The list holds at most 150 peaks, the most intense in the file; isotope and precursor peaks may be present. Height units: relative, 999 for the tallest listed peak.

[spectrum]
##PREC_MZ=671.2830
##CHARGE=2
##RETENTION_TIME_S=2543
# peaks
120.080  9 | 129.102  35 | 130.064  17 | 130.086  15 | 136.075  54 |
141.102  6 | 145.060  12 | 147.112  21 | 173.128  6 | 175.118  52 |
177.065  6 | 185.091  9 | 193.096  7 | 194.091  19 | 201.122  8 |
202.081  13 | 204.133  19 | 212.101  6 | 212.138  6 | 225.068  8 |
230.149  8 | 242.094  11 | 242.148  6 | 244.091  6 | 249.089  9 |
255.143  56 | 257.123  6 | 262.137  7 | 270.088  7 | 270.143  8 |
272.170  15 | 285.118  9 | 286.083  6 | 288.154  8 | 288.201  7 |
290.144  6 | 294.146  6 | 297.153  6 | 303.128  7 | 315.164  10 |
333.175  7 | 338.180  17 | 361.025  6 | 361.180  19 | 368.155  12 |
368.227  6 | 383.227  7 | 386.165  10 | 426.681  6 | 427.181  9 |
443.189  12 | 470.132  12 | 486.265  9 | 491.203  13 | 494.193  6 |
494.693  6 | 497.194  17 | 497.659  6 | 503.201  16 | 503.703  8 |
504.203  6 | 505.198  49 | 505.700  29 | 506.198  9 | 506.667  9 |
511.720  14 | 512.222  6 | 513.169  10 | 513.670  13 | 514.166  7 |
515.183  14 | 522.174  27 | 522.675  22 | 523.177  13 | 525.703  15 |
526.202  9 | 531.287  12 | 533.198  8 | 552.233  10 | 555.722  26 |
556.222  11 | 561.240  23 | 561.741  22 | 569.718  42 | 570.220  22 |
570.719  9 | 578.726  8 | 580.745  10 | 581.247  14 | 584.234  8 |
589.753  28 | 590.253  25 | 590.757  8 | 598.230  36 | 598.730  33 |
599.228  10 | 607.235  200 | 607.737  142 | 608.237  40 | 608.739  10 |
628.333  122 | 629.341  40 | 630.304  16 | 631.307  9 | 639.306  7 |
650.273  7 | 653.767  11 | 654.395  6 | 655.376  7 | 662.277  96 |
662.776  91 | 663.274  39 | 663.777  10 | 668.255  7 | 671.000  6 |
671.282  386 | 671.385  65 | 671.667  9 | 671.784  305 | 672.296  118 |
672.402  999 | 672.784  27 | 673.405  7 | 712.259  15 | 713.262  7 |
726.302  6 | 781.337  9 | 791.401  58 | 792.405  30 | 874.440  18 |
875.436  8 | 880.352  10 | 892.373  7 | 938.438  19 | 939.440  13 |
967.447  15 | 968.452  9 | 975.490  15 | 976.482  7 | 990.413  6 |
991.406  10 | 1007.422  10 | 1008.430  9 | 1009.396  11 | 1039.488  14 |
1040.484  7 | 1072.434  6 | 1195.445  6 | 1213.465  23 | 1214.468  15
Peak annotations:
y1 +K	147.112
y2 +G	204.133
y3 +E	333.175
y6 +PAE	630.304
y10++	561.240
y11++ +G	589.753
b6	712.259
b8 +PA	880.352
b9 +E	1009.396
b11 +EG	1195.445
y1-H2O	129.102
y1-NH3	130.086
y3-H2O	315.164
y8-H2O	892.373
y10-H2O++	552.233
y11-H2O++	580.745
a2	193.096
p-H2O++	662.277
p++	671.282
internal PAEE	427.181
immonium Y	136.075
y10++ iso1	561.741
y11-H2O++ iso1	581.247
y11++ iso1	590.253
y11++ iso2	590.757
y6 iso1	631.307
p-H2O++ iso1	662.776
p-H2O++ iso2	663.274
p-H2O++ iso3	663.777
p++ iso1	671.784
b6 iso1	713.262
Proposed peptide: YGPNELPAEEGK + a calcium ion in place of two protons (+37.947 Da) (site open)
Confidence in the match: 0.75

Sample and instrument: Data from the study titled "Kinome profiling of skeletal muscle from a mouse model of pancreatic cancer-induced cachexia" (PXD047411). Sample from Mus musculus. Sample details: strain: C57BL/6J; material: quadriceps muscle; extract: multiplexed kinase inhibitor bead enrichment. The digesting enzyme was trypsin. Spectra were acquired by HCD fragmentation; the instrument was Q Exactive HF.